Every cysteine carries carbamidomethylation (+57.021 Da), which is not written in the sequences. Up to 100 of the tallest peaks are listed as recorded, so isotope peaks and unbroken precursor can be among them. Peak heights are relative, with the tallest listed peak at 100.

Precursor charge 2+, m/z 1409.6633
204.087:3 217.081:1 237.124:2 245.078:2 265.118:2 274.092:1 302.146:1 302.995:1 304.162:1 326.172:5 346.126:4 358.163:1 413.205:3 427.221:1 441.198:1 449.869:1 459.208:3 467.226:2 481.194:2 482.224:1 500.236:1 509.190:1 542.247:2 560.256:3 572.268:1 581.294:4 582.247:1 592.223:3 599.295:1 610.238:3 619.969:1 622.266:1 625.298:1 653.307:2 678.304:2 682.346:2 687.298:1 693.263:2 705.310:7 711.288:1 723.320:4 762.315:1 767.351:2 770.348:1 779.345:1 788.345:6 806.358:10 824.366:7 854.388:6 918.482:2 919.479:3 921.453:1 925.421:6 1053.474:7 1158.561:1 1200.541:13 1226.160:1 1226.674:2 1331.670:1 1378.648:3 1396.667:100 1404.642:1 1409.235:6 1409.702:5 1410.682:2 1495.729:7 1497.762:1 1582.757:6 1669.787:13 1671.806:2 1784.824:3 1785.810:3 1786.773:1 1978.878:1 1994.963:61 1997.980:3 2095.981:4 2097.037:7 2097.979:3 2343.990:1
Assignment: TYTDELTPLDSSVPVFQASNWYER (confidence 99%)
Modifications: none
Monoisotopic mass: 2817.3134 Da
Explained intensity: 78%
Backbone bonds with an ion: 18 of 23
Species: Danio rerio
Order taken from the database: T1-Y2, T3-D4, P8-L9, P14-V15, E23-R24
Peak labels: 217.081 (int. TD); 237.124 (a2+); 245.078 (int. DE); 265.118 (b2+); 304.162 (y2+); 326.172 (int. PLD); 346.126 (int. TDE); 358.163 (int. DEL); 413.205 (int. PLDS); 427.221 (int. TPLD); 459.208 (int. TDEL); 467.226 (y3+); 481.194 (b4+); 500.236 (int. PLDSS); 509.190 (int. YTDE); 592.223 (b5-H2O+); 610.238 (b5+); 653.307 (y4+); 705.310 (b6-H2O+); 723.320 (b6+); 767.351 (y5+); 806.358 (b7-H2O+); 824.366 (b7+); 854.388 (y6+); 925.421 (y7+); 1053.474 (y8+); 1200.541 (y9+); 1378.648 (y11-H2O+); 1396.667 (y11+); 1404.642 (b13-H2O+); 1495.729 (y12+); 1582.757 (y13+); 1669.787 (y14+); 1784.824 (y15+); 1994.963 (y17+); 2095.981 (y18+)

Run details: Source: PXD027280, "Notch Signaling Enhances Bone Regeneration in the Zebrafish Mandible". Taxon: Danio rerio. Experimental condition: material: regenerating mandible tissue. Digestion protease: trypsin. The spectra were recorded on Q Exactive HF. The software merged each recognised isotope cluster into one peak at charge 1.